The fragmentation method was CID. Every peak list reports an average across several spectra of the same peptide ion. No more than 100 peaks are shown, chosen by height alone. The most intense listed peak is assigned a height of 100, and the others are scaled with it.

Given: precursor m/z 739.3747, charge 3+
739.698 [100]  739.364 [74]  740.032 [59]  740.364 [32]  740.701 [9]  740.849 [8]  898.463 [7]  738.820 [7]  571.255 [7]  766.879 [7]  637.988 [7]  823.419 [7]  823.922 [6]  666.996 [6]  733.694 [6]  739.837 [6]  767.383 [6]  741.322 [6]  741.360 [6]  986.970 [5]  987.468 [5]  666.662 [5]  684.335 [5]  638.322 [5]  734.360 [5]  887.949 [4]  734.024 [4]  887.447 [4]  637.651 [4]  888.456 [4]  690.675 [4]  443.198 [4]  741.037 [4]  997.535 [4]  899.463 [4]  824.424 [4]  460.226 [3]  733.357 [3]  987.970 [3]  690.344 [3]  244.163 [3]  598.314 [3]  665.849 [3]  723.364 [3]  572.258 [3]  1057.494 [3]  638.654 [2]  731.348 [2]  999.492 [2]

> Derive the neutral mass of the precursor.
By the relation M = (m/z − 1.00728) × 3, M is 2215.102 Da.

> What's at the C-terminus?
It is lysine (K).

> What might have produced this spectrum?
FASHQLSN[Deamidated]GLYVSGRPEQPK
P(correct): 99%

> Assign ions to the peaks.
- y2, 244.163
- b4, 443.198
- b5, 571.255
- b5 M+1, 572.258
- y5, 598.314
- y17^3, 637.651
- y17^3 M+1, 637.988
- y17^3 M+2, 638.322
- y17^3 M+3, 638.654
- y12^2, 665.849
- y18^3, 666.662
- y18^3 M+1, 666.996
- b6, 684.335
- y19^3, 690.344
- y19^3 M+1, 690.675
- y13^2, 723.364
- parent-18^3, 733.357
- parent-17^3, 733.694
- parent-17^3 M+1, 734.024
- parent-17^3 M+2, 734.360
- parent^3, 739.364
- parent^3 M+1, 739.698
- parent^3 M+2, 740.032
- parent^3 M+3, 740.364
- y14^2, 766.879
- y14^2 M+1, 767.383
- y15^2, 823.419
- y15^2 M+1, 823.922
- y15^2 M+2, 824.424
- y16^2, 887.447
- y16^2 M+1, 887.949
- y16^2 M+2, 888.456
- y8, 898.463
- y8 M+1, 899.463
- b18^2, 986.970
- b18^2 M+1, 987.468
- b18^2 M+2, 987.970
- y9, 997.535
- y18^2, 999.492